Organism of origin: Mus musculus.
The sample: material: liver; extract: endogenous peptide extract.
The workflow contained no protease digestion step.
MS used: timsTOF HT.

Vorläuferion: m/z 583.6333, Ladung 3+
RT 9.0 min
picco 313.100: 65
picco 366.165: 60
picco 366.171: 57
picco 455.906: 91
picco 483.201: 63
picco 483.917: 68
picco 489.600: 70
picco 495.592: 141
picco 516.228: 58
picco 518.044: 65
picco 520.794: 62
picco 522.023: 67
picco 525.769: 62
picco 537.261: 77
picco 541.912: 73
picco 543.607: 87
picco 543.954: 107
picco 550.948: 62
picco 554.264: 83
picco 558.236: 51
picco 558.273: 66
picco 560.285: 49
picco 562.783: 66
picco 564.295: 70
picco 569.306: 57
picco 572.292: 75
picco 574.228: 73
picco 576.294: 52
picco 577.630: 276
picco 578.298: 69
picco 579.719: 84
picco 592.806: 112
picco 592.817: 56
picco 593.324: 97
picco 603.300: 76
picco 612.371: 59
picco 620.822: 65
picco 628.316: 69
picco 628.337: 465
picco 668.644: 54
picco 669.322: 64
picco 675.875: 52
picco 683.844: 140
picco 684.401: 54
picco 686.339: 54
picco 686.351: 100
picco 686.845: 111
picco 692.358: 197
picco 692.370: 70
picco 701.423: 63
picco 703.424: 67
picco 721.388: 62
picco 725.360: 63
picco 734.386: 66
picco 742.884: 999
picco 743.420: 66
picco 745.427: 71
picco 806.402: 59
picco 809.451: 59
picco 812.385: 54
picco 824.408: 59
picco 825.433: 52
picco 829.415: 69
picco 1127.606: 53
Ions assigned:
701.42: y7
520.79: y10 2+
1127.61: y11
564.30: y11 2+
592.82: y12 2+
628.34: y13 2+
692.36: y14 2+
742.88: y15 2+
495.59: y15 3+
824.41: y16 2+
366.17: b3
684.40: y7-NH3
683.84: y14-NH3 2+
734.39: y15-NH3 2+
577.63: precursor-H2O 3+
Proposed peptides:
- TYTQAGSHMAAKGKANL (confident)
Molecular formula: C74H121N23O24S | Calculated monoisotopic mass: 1747.8676 Da | Matched intensity: 45% | Bonds covered: 8 of 16 | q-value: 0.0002 | Protein match: Catalase (Cat, P24270) | Position in protein: 511-527 | Neutral mass: 1747.878 Da